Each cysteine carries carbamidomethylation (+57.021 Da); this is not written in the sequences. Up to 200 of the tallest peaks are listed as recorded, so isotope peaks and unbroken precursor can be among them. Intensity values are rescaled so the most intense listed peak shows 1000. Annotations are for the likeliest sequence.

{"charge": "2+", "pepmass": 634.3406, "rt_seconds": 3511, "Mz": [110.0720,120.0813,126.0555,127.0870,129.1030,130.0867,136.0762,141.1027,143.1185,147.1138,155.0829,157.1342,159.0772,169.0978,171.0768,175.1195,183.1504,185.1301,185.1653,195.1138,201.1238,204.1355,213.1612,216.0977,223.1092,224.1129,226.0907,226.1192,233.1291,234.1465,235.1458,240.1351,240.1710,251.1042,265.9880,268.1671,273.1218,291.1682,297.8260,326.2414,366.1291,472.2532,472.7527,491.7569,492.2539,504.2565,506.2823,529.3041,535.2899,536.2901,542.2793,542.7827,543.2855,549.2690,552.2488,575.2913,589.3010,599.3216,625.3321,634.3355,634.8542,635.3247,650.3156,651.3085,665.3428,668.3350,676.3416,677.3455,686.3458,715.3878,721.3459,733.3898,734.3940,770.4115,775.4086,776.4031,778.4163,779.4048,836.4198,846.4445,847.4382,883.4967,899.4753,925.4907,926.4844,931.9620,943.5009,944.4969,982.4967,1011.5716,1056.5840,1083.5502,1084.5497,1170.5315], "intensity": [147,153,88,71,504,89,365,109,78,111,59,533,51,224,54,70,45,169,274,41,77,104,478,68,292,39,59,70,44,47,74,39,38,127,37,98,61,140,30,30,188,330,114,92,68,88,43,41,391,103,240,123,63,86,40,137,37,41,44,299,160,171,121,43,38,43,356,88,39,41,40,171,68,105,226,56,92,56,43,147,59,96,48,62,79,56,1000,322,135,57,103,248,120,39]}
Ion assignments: 120.08 = Imm-F | 129.10 = y1-H2O | 130.09 = y1-NH3 | 147.11 = y1 | 157.13 = a2 | 185.13 = b2 | 204.14 = y2 | 268.17 = b3-H2O | 291.17 = y3 | 472.25 = b5-H2O | 491.76 = y9(2+) | 492.25 = y9(2+) 13C | 535.29 = y5 | 536.29 = y5 13C | 542.28 = y10(2+) | 542.78 = y10(2+) 13C | 543.29 = y10(2+) 13C2 | 625.33 = precursor-H2O(2+) | 650.32 = y6 | 715.39 = b7-H2O | 733.39 = b7 | 734.39 = b7 13C | 778.42 = y7 | 925.49 = y8 | 982.50 = y9 | 1083.55 = y10 | 1084.55 = y10 13C
Peptide call: AITGFKDPFSGK
Probability correct: 99%
Also possible: none found
Modifications: none
Precursor mass error: +4.6 ppm
Bonds covered: 9 of 11
Observed mass: 1266.667 Da
Residues whose order the peaks leave open: A1-I2, P8-F9
Likely interfering peptide: LVIPAVTAANSGR/2 at m/z 634.87, with 175.12 = y1 | 213.16 = b2 | 504.26 = y5 | 575.29 = y6 | 676.34 = y7 | 775.41 = y8 | 846.44 = y9 | 943.50 = y10 | 1056.58 = y11

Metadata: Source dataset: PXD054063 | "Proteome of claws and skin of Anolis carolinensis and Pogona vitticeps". Organisms in this study: Anolis carolinensis and Pogona vitticeps. Tissue lysed in urea/thiourea/CHAPSO/DTT at 70 °C, homogenized, reduced, alkylated, SP3 bead cleanup, trypsin/LysC digestion, SPE; nano-LC Ultimate 3000 with Orbitrap Exploris 480 and FAIMS. Sample conditions: material: back skin. Digest: trypsin. The peptide ions were fragmented by HCD; the mass spectrometer was Orbitrap Exploris 480.